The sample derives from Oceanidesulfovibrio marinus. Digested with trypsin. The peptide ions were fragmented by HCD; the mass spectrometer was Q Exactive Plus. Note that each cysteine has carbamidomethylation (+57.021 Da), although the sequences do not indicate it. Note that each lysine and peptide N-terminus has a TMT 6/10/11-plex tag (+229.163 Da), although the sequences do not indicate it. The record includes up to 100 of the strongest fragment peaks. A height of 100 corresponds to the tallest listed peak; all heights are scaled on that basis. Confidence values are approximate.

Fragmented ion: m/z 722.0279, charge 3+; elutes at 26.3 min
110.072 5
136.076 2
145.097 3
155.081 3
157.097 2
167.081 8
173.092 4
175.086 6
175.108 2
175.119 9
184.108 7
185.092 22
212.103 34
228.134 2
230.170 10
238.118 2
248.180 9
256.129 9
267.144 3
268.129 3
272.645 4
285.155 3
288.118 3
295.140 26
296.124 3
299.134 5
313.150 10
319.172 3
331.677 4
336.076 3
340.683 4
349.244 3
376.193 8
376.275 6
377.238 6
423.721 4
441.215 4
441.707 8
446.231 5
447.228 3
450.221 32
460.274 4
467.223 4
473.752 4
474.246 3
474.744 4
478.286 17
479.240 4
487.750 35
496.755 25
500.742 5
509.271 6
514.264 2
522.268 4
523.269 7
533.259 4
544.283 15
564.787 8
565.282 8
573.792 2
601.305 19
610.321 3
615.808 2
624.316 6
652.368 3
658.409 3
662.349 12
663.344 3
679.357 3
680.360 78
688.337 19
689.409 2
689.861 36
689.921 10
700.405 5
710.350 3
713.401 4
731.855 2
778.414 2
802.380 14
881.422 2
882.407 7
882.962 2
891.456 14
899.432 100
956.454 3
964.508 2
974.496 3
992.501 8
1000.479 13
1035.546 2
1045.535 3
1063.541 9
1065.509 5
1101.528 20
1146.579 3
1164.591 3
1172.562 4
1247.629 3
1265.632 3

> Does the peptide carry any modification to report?
Yes - oxidation on W3.

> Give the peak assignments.
internal-TA-CO (145.097); internal-GP (155.081); internal-TA (173.092); y1 (175.119); internal-PN-CO (184.108); internal-PN (212.103); intact tag (230.170); y6(2+) (272.645); internal-PNT-H2O (295.140); internal-PNS (299.134); internal-PNT (313.150); y3 (319.172); a1 (349.244); y4 (376.193); b1 (377.238); y10-H2O(2+) (441.215); y10-NH3(2+) (441.707); y5 (447.228); y10(2+) (450.221); b2-H2O (460.274); b2 (478.286); y11(2+) (500.742); y6 (544.283); y7 (601.305); a3 (652.368); b3-H2O (662.349); b3 (680.360); y8 (688.337); y9 (802.380); y10-H2O (881.422); y10-NH3 (882.407); b5 (891.456); y10 (899.432); a6 (964.508); b6-H2O (974.496); b6 (992.501); y11 (1000.479); a7 (1035.546); b7-H2O (1045.535); b7 (1063.541); y12 (1101.528); b8-H2O (1146.579); b8 (1164.591); y13 (1172.562); b9-H2O (1247.629); b9 (1265.632)

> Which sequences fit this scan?
FTW(ox)PNTATTPNSGPAGGSR - fairly high, 90%

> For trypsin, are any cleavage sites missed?
Count: 0.

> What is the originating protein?
2Fe-2S iron-sulfur cluster binding domain-containing protein (E8L03_11880, A0ABX6NH41), residues 681 to 699 (other genes whose proteins hold it: 1).

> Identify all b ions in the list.
b1, b2, b3, b5, b6, b7, b8 and b9.